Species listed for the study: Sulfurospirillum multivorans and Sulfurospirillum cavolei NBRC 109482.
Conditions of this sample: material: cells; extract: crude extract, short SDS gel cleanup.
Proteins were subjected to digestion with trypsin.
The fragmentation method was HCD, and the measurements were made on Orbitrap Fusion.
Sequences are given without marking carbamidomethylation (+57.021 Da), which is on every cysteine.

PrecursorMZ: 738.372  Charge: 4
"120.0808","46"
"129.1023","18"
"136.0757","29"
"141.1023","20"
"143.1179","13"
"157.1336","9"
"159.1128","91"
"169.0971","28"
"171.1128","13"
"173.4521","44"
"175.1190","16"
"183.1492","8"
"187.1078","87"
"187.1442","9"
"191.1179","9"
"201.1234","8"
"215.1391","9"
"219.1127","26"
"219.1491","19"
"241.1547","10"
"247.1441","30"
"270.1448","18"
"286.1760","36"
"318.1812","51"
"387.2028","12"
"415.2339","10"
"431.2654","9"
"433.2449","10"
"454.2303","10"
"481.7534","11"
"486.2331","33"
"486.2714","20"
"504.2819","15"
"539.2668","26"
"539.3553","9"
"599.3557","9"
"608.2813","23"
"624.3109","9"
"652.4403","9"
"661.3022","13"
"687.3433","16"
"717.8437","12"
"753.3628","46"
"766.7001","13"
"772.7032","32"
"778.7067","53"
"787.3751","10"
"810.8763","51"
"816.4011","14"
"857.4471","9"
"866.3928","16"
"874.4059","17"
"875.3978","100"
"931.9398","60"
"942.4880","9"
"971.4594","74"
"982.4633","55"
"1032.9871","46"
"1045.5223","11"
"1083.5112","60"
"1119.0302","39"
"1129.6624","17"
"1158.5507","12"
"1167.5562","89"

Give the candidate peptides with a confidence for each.
SVVFALPATTTIEDAIEDDRMYIHSR, confident

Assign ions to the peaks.
175.1190,y1
481.7534,y7²⁺
539.2668,y8²⁺
661.3022,y10²⁺
717.8437,y11²⁺
753.3628,y12²⁺
810.8763,y13²⁺
875.3978,y14²⁺
931.9398,y15²⁺
982.4633,y16²⁺
1032.9871,y17²⁺
1083.5112,y18²⁺
1119.0302,y19²⁺
1167.5562,y20²⁺
778.7067,y20³⁺
816.4011,y21³⁺
187.1078,b2
286.1760,b3
433.2449,b4
504.2819,b5
866.3928,y14-H2O²⁺
1158.5507,y20-H2O²⁺
169.0971,b2-H2O
415.2339,b4-H2O
486.2714,b5-H2O
599.3557,b6-H2O
159.1128,a2
187.1442,int. TI-CO
191.1179,int. FA-CO
215.1391,int. TI
219.1127,int. FA
219.1491,int. VF-CO
247.1441,int. VF
270.1448,int. PAT
318.1812,int. VFA
431.2654,int. VFAL
120.0808,immonium F
136.0757,immonium Y
Likely co-fragmented peptide: ASFSVVKPLSLIPSYFSNTR, charge 3, m/z 738.41; its peaks: y5 624.3109, y6 787.3751, y7 874.4059, y8 971.4594, b11 1129.6624